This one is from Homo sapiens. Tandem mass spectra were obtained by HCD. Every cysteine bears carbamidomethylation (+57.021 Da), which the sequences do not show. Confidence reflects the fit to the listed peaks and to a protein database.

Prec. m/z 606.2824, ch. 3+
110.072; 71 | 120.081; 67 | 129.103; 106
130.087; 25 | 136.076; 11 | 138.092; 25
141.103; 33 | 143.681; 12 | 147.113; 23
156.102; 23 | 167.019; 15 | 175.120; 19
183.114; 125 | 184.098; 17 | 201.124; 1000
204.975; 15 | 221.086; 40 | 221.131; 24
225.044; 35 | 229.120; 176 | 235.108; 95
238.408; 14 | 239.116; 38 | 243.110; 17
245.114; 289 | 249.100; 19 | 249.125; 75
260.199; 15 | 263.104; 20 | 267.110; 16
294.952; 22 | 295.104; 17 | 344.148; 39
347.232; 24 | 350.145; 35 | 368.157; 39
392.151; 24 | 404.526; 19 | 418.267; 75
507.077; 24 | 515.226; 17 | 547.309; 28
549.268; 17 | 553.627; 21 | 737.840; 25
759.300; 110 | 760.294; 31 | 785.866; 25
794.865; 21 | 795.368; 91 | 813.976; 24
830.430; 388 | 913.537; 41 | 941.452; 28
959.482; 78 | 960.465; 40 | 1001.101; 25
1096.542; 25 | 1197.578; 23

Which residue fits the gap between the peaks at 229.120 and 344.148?
Delta = 115.028; match: aspartate (D) (residue mass 115.027).

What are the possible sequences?
DLDFETHEPGEEASLK (firm, 99%)

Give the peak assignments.
147.113 (y1) | 260.199 (y2) | 347.232 (y3) | 418.267 (y4) | 547.309 (y5) | 830.430 (y8) | 959.482 (y9) | 1096.542 (y10) | 1197.578 (y11) | 794.865 (y14^2) | 229.120 (b2) | 344.148 (b3) | 129.103 (y1-18) | 130.087 (y1-17) | 941.452 (y9-18) | 785.866 (y14-18^2) | 201.124 (a2) | 235.108 (internal DF-28) | 239.116 (internal TH) | 249.100 (internal HE-18) | 263.104 (internal DF) | 267.110 (internal HE) | 350.145 (internal ETH-18) | 368.157 (internal ETH) | 515.226 (internal FETH) | 110.072 (imm(H)) | 120.081 (imm(F))

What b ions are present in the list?
b2 and b3.

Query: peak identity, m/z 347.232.
m/z 347.232 corresponds to y3, i.e. the last 3 residues (SLK), charge 1+.

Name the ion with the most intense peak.
m/z: 201.124 | Ion: a2 | Description: the first 2 residues (DL), charge 1+, minus CO